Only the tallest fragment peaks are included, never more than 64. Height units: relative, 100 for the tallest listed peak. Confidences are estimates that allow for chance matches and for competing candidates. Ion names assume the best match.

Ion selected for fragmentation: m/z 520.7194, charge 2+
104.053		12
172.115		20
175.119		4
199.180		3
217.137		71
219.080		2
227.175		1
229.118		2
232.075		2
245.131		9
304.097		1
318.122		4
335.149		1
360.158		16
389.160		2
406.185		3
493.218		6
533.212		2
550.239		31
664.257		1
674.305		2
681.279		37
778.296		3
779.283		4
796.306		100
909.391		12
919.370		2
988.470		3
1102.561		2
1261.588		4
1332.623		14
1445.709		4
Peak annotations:
y1 +R 175.119
y2 +C[Carbamidomethyl] 335.149
y3 +A 406.185
y4 +S 493.218
y5 +G 550.239
y6 +M 681.279
y7 +D 796.306
y8 +I 909.391
b2 +MI 245.131
b3 +D 360.158
y2-NH3 318.122
y3-NH3 389.160
y5-NH3 533.212
y6-NH3 664.257
y7-H2O 778.296
y7-NH3 779.283
a2 217.137
int(ID) 229.118
int(AC[Carbamidomethyl]) 232.075
int(DMG) 304.097
Imm-M 104.053
Putative IDs:
#1 MIDMGSAC[Carbamidomethyl]R | high
Mods: carbamidomethylation on C8 | Monoisotopic mass: 1039.4249 Da | Bond coverage: 8 of 8

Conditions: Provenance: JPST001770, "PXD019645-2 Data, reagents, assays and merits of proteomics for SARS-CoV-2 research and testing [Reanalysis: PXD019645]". The protease here was trypsin. The measurements were made on Orbitrap Fusion Lumos.